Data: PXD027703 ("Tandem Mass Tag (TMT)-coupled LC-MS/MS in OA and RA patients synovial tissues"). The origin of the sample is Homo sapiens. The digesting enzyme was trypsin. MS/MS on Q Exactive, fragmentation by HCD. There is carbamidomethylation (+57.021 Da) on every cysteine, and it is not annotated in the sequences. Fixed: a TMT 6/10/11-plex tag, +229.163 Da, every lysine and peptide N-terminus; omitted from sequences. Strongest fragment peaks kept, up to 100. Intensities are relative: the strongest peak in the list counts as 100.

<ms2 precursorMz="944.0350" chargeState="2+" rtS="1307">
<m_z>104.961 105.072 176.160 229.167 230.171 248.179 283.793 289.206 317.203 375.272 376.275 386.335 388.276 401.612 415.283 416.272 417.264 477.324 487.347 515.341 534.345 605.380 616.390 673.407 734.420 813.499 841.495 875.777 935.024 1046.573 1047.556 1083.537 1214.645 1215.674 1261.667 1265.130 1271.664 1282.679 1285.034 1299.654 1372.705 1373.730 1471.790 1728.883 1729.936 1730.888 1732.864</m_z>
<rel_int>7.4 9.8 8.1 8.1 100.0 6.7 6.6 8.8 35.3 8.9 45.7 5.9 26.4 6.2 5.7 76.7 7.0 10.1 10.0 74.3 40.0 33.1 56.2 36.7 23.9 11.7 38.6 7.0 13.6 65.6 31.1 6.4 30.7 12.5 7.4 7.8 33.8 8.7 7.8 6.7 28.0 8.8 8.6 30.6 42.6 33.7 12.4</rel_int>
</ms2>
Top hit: SVVTGPAPSQEAGTK (confident, 99%)
Modifications: only the fixed ones | Cleavages seen: 11 of 14 | Protein match: Protein-glutamine gamma-glutamyltransferase 2 (TGM2, P21980) | Protein positions: 60-74 | Organism: Homo sapiens | Observed mass: 1886.055 Da | Termini: one end was not made by the enzyme | Order not fixed by the main ion series: P6-A7, P8-Q10
Peak assignments: y1 (376.275), y2 (477.324), y3 (534.345), y4 (605.380), y5 (734.420), y8 (1046.573), y10 (1214.645), y11 (1271.664), y12 (1372.705), y13 (1471.790), b1 (317.203), b2 (416.272), b3 (515.341), b4 (616.390), b5 (673.407), b7 (841.495), b11 (1282.679), a1 (289.206), a2 (388.276), a3 (487.347), a7 (813.499), parent-H2O++ (935.024), intact tag (230.171)